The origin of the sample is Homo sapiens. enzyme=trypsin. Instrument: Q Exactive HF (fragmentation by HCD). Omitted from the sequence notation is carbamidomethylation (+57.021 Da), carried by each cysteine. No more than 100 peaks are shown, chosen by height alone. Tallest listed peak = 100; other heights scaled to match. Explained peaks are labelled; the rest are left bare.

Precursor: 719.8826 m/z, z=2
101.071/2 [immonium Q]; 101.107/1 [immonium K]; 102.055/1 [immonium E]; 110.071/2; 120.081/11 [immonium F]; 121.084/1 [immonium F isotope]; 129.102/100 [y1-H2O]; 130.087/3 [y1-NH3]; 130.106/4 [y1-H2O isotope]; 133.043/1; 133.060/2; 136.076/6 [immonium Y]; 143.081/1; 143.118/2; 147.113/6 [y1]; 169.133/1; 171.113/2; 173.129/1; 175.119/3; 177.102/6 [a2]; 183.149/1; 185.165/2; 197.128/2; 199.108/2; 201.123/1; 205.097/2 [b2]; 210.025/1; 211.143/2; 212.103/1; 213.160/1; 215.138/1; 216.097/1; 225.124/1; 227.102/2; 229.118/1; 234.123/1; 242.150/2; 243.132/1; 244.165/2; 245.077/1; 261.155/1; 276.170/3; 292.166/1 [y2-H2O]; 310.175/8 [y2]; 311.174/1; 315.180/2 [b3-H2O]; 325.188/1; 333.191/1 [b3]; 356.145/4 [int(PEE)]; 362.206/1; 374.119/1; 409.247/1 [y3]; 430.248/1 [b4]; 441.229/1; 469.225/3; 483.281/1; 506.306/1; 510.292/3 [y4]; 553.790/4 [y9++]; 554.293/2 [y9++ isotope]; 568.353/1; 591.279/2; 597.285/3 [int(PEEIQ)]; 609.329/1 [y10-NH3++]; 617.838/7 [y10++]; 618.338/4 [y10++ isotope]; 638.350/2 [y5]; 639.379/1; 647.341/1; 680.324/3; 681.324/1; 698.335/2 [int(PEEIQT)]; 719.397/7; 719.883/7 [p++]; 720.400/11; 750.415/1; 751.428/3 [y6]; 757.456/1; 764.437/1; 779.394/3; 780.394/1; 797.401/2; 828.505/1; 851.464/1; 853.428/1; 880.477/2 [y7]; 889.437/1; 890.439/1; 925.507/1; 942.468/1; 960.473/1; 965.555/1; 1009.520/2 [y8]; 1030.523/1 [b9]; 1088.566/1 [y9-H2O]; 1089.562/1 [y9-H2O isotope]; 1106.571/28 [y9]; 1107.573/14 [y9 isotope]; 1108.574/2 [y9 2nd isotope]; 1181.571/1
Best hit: GFKPEEIQTVYK
Estimated confidence: 0.99
Alternative assignments: -
PTMs: none | Chemical formula: C67H103N15O20 | Mass error: +0.2 ppm | Intensity explained: 70% | Backbone bonds with an ion: 10 of 11 | Protein: Unconventional myosin-Id (MYO1D, O94832) | Protein's organism: Homo sapiens | Observed mass: 1437.751 Da | Termini: one end was not made by the enzyme | Order taken from the database: G1-F2